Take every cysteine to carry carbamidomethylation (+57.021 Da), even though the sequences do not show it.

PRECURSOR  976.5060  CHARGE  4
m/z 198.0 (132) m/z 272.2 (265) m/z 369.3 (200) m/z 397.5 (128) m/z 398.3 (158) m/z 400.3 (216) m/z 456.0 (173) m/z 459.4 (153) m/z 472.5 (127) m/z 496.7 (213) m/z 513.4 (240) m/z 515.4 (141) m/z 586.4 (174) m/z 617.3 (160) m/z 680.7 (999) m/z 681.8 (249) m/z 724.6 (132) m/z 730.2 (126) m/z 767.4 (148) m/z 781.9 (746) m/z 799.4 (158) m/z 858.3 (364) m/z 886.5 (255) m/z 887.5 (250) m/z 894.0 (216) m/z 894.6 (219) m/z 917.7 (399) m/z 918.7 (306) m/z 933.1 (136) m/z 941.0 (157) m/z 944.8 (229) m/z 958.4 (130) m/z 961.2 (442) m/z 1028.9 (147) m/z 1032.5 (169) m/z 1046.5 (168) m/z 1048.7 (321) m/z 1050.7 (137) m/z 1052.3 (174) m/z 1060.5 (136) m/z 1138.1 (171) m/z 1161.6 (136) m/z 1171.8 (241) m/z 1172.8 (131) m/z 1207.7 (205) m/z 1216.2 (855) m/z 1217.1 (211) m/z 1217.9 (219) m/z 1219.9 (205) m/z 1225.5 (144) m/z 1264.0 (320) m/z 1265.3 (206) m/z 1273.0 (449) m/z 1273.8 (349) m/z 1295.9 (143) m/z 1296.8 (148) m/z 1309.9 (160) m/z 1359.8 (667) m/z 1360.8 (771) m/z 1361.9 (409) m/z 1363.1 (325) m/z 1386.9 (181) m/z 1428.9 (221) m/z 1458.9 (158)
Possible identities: no reliable match
Neutral mass: 3901.995 Da

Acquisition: Species: Homo sapiens. Sample details: strain: HEK293T; material: cell lysate, soluble fraction; genotype: overexpression of SFB-tagged TLK2 wild type; treatment: bait SFB-TLK2; time: 24 hours after transfection; medium: DMEM with 10% fetal bovine serum; extract: tandem affinity purification (streptavidin, S-protein). Recorded on Orbitrap Fusion. Fragments were measured at unit resolution, so match them within 0.5 m/z.